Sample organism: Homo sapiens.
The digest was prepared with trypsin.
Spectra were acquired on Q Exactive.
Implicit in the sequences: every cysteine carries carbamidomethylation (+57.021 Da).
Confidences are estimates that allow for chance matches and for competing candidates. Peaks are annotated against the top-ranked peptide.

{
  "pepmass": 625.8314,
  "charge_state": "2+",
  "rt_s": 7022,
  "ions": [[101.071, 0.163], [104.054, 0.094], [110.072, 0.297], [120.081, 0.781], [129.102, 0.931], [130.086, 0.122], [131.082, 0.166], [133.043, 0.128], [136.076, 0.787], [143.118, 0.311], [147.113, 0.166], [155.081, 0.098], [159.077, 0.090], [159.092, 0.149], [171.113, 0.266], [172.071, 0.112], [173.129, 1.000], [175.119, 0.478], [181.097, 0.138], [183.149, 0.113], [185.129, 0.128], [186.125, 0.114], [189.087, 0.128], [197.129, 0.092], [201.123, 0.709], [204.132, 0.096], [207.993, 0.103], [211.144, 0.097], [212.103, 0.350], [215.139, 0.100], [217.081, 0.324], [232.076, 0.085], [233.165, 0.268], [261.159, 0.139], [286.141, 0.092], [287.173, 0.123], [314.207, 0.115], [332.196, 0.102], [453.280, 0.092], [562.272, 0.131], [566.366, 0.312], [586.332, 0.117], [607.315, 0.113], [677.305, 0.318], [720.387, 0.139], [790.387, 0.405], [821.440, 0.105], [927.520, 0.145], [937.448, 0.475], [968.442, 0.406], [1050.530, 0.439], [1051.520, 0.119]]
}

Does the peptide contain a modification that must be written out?
No, nothing to report.

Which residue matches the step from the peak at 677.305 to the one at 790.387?
Gap: 113.082 | Match: leucine or isoleucine (L/I) | Residue mass: 113.084

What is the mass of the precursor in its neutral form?
Taking the proton mass 1.00728 off the m/z and then multiplying by 2 gives 1249.648 Da.

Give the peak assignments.
175.119 [y1], 562.272 [y4], 677.305 [y5], 790.387 [y6], 937.448 [y7], 1050.530 [y8], 201.123 [b2], 314.207 [b3], 173.129 [a2], 120.081 [immonium F], 133.043 [immonium C(cam)]

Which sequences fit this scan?
SLLFLDNCLR
How sure: 99%

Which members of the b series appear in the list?
b2 and b3.

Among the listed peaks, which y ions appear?
y1, y4, y5, y6, y7 and y8.

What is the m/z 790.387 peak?
The ion y6 accounts for m/z 790.387: the last 6 residues (LDNCLR), charge 1+.